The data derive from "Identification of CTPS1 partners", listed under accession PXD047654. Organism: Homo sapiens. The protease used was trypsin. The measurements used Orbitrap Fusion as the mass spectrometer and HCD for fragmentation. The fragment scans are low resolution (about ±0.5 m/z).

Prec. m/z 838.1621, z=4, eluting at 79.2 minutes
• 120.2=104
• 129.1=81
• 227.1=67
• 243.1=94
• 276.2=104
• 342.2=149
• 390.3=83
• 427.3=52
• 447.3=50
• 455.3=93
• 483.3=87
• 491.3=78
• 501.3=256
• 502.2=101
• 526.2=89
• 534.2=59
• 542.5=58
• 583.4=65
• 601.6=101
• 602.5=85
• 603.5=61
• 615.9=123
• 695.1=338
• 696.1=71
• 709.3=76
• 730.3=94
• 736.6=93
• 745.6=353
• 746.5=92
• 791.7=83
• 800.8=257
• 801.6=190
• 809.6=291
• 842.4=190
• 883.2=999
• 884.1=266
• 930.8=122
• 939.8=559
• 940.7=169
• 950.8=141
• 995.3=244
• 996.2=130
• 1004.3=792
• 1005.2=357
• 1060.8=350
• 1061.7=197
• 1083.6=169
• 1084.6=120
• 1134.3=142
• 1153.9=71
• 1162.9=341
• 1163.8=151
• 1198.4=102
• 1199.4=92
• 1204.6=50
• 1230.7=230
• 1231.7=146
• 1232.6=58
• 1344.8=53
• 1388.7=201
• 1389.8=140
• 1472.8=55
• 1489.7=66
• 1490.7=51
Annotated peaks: 276.2 = y2 | 390.3 = y3 | 491.3 = y4 | 709.3 = y6 | 534.2 = y9++ | 1204.6 = y10 | 1388.7 = y12 | 695.1 = y12++ | 1489.7 = y13 | 745.6 = y13++ | 809.6 = y14++ | 883.2 = y15++ | 939.8 = y16++ | 1004.3 = y17++ | 1060.8 = y18++ | 1134.3 = y19++ | 1162.9 = y20++ | 1198.4 = y21++ | 950.8 = y25+++ | 501.3 = b5 | 842.4 = b8 | 1083.6 = b11 | 542.5 = b11++ | 1230.7 = b12 | 615.9 = b12++ | 1472.8 = b14 | 483.3 = b5-H2O | 120.2 = F immonium | 502.2 = b5 isotope | 1084.6 = b11 isotope | 1231.7 = b12 isotope | 1389.8 = y12 isotope | 1490.7 = y13 isotope
Candidates, best first:
#1 GKSEVPEDLAGFIELFQTPSHTKESMTNEK - very strong, 99%
Monoisotopic mass: 3348.6184 Da; Share of listed intensity explained: 65%; Bond coverage: 18 of 29; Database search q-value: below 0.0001; Protein match: Proliferation marker protein Ki-67 (MKI67, P46013); Organism: Homo sapiens; Neutral mass: 3348.619 Da; Residues whose order the peaks leave open: G1-V5, P6-D8, P19-S20, T22-E24, S25-M26, E29-K30